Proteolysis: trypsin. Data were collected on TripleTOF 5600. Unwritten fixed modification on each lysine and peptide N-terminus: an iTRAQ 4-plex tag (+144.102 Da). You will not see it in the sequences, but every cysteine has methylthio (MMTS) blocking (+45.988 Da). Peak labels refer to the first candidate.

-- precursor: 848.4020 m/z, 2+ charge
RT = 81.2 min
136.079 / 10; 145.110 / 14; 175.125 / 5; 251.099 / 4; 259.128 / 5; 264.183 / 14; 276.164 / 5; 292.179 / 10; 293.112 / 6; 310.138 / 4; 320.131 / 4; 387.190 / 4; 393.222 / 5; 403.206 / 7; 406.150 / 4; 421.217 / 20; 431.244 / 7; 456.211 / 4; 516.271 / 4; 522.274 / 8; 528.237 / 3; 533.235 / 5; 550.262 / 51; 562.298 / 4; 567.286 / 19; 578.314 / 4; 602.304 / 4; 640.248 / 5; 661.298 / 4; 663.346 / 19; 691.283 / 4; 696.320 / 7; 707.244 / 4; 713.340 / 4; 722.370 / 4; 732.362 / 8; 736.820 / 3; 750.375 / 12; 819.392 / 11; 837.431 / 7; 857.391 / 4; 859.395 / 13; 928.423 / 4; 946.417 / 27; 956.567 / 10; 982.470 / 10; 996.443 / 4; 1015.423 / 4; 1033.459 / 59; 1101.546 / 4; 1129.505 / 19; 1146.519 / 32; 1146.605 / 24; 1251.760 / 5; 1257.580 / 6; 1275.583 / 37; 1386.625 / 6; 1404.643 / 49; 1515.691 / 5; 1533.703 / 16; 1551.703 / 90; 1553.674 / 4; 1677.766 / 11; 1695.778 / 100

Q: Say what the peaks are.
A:
276.164,y2 +TR
567.286,y4 +YQ
696.320,y5 +E
859.395,y6 +Y
946.417,y7 +S
1033.459,y8 +S
1275.583,y10 +EL
1404.643,y11 +E
292.179,b1 +F
421.217,b2 +E
550.262,b3 +E
663.346,b4 +L
750.375,b5 +S
1129.505,b8 +SYE
928.423,y7-H2O
1257.580,y10-H2O
1386.625,y11-H2O
403.206,b2-H2O
732.362,b5-H2O
819.392,b6-H2O
982.470,b7-H2O
264.183,a1
393.222,a2
522.274,a3
293.112,internal YE
136.079,imm(Y)
145.110,tag ion

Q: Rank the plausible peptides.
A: FEELSSYEYQTR [high]

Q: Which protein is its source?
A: Energy-dependent translational throttle protein EttA (ettA, A0A2W1K1M4), residues 294 to 305.